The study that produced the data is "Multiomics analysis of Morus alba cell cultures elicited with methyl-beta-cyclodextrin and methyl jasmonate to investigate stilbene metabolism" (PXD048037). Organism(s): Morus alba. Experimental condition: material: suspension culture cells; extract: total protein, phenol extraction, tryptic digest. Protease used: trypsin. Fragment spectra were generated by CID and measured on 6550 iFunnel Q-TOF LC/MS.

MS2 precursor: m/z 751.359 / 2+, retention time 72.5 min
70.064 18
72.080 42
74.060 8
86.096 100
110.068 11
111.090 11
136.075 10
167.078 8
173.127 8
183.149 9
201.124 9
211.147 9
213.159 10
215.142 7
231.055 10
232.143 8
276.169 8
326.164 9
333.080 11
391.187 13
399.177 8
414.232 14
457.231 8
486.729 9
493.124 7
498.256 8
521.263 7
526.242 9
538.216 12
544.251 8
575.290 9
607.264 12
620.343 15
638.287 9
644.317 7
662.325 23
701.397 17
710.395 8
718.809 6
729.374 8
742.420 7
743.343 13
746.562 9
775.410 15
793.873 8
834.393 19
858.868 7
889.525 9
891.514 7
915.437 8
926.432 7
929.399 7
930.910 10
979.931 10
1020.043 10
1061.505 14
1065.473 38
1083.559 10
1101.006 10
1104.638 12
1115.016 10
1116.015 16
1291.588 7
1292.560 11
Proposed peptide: PLDDNLNITDDTR
How sure: medium
Alternatives: n/a
Observed mass: 1500.703 Da
Marked peaks: {"imm. P": 70.064, "imm. T": 74.060, "imm. L/I": 86.096, "a2": 183.149, "b2": 211.147, "y2": 276.169, "y3": 391.187, "b5-NH3": 538.216, "y5": 607.264, "y7": 834.393, "y9": 1061.505, "y11": 1291.588}